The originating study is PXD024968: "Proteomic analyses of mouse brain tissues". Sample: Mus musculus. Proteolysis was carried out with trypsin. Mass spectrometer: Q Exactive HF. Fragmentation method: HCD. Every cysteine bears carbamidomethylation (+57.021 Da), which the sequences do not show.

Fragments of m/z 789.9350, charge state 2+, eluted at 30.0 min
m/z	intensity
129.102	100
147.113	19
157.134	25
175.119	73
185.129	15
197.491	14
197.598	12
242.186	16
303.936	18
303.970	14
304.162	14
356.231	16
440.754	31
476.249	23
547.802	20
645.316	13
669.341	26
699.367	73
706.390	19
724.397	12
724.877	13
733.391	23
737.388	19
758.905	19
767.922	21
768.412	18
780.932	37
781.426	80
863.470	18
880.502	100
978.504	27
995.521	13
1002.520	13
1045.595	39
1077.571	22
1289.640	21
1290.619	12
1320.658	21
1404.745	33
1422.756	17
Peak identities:
175.119 y1 +R
880.502 y7
440.754 y7²⁺
995.521 y8 +D
547.802 y9²⁺ +V
669.341 y11²⁺ +NE
733.391 y12²⁺ +K
242.186 b2 +IK
356.231 b3 +N
699.367 b6 +EVD
1404.745 b12
863.470 y7-NH3
978.504 y8-NH3
1077.571 y9-NH3
1320.658 y11-NH3
724.877 y12-NH3²⁺
780.932 precursor-H2O²⁺
781.426 precursor-NH3²⁺
Proposed peptides:
* IKNEVDSTLTFRR - almost certain, 99%
Mods: none
Elemental formula: C68H115N21O22
Precursor mass error: +1.8 ppm
Intensity explained: 57%
Taxon: Mus musculus
Residues the ladder does not order: S7-R12